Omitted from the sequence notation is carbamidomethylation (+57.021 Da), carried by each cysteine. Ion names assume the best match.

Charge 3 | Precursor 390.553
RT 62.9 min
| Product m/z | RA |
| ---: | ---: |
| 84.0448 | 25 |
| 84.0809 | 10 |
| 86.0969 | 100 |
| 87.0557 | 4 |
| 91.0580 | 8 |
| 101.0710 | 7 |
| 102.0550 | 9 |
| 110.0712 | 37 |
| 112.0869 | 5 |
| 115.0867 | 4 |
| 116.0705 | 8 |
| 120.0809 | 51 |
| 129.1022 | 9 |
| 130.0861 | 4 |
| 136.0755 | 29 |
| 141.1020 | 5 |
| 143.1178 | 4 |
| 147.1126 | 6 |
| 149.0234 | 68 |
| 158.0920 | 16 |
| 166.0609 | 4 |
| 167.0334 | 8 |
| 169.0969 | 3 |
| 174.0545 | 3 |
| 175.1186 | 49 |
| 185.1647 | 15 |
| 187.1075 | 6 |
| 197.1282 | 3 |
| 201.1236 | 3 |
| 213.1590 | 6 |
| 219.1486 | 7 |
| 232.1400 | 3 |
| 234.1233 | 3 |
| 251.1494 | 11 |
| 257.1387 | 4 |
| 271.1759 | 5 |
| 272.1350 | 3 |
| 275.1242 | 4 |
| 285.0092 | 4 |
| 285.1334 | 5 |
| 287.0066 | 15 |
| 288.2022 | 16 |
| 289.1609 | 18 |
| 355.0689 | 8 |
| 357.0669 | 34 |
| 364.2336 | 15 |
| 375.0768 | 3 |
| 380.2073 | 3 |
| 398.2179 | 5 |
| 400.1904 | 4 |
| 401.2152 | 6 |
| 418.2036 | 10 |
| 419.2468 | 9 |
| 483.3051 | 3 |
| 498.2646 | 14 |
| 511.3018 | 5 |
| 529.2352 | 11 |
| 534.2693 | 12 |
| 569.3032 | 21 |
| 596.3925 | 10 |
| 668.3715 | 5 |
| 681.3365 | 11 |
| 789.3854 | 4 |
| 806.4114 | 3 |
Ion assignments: 175.1186 (y_1 +R), 232.1400 (y_2 +G), 289.1609 (y_3 +G), 418.2036 (y_4 +E), 806.4114 (y_7 +FLQ), 364.2336 (b_3 +LLH), 511.3018 (b_4 +F), 498.2646 (b_9(2+)), 158.0920 (y_1-17), 272.1350 (y_3-17), 400.1904 (y_4-18), 529.2352 (y_5-17), 789.3854 (y_7-17), 483.3051 (a_4), 251.1494 (int(LH)), 257.1387 (int(HF-28)), 285.1334 (int(HF)), 398.2179 (int(LHF)), 84.0448 (immonium E-18), 86.0969 (immonium L/I), 101.0710 (immonium Q), 102.0550 (immonium E), 110.0712 (immonium H), 112.0869 (immonium R-17), 120.0809 (immonium F)
Top hit: LLHFLQEGGR
P(correct): 0.98
Mods: none
Chemical formula: C53H84N16O14
Calculated mass: 1168.6353 Da
Explained intensity: 52%
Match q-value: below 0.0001
From protein: Putative gelsolin (A0A3Q0KUI2)
Residues: 168-177
Protein's organism: Schistosoma mansoni
Neutral mass: 1168.637 Da
Stretches of unproven order: L1-H3, L5-Q6

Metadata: The biological source of the sample is Schistosoma mansoni. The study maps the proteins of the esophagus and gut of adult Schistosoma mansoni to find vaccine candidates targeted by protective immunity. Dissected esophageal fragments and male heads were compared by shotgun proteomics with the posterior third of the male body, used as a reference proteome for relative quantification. enzyme=trypsin.